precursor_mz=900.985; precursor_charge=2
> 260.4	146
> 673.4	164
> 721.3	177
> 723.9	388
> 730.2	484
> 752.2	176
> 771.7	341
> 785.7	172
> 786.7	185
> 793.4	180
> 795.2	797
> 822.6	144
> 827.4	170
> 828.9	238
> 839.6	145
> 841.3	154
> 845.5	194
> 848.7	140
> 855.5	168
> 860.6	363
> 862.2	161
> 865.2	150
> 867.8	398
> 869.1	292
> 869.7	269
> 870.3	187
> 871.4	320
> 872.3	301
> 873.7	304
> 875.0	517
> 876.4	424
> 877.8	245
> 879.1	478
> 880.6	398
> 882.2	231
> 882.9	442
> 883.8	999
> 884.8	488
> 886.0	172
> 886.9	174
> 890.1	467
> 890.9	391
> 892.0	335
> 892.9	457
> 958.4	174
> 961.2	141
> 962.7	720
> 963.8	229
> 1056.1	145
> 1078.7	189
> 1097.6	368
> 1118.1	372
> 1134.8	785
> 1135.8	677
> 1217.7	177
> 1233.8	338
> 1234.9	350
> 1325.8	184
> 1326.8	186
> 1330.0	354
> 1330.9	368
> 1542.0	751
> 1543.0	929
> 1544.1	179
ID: VIINQVGDNGYRPDLK
Confidence: very likely
Also possible: -
PTMs: none
Matched intensity: 28%
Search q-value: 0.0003
Observed mass: 1799.955 Da
Stretches of unproven order: V1-I2, I3-Q5, G7-D8, G10-R12, P13-D14, L15-K16
Explained peaks: 260.4 y2 +LK, 848.7 y7, 962.7 y8 +N, 1134.8 y10 +GD, 1233.8 y11 +V, 795.2 y14++ +INQ, 839.6 b8, 1330.0 b12, 1542.0 b14 +PD, 771.7 b14++, 822.6 b8-NH3, 963.8 y8 13C, 1135.8 y10 13C, 1330.9 b12 13C

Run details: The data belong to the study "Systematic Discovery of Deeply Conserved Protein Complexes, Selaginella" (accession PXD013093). The sample material stems from Selaginella moellendorffii. Recorded for this sample: run type: fraction series; material: green tissue; extract: native protein extract, size exclusion chromatography; fraction: SEC fraction 05. Digestion of the proteins employed trypsin. The measurements were made on Orbitrap Fusion Lumos. Fragments were measured at unit resolution, so match them within 0.5 m/z.